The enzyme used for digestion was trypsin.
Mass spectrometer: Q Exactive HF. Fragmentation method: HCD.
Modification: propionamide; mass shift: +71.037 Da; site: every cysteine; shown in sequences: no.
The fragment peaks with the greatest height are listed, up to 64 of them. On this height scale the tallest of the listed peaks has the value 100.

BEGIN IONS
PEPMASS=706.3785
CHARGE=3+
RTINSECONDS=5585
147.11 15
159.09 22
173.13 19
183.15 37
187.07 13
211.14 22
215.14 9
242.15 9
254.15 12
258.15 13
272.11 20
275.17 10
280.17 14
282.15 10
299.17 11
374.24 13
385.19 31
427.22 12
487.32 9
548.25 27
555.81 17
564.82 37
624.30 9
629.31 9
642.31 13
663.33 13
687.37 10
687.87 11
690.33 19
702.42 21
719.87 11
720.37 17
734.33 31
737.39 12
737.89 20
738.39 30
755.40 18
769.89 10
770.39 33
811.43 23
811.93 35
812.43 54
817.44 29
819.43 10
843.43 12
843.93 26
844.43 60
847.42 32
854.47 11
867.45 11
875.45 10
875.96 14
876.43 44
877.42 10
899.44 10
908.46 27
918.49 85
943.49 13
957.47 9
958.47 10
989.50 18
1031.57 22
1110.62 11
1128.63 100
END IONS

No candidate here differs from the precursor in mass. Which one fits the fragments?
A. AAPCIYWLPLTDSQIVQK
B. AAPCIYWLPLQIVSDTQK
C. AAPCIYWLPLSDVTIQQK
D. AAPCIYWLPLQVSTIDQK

AAPCIYWLPLTDSQIVQK, listed as A. Matched b and y ions: 12 for A, 8 for B, 8 for C and 8 for D.

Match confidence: almost certain, 99%
What each peak is: y1 147.11 | immonium W 159.09 | y2-NH3 258.15 | y2 275.17 | y3 374.24 | int(PCI) 385.19 | int(PLTD) 427.22 | y4 487.32 | int(PCIY) 548.25 | y10-H2O++ 555.81 | y10++ 564.82 | int(PLTDSQ) 642.31 | b6 690.33 | y6 702.42 | int(PCIYW) 734.33 | y7 817.44 | int(PCIYWL) 847.42 | y8 918.49 | b8 989.50 | y9 1031.57 | y10-H2O 1110.62 | y10 1128.63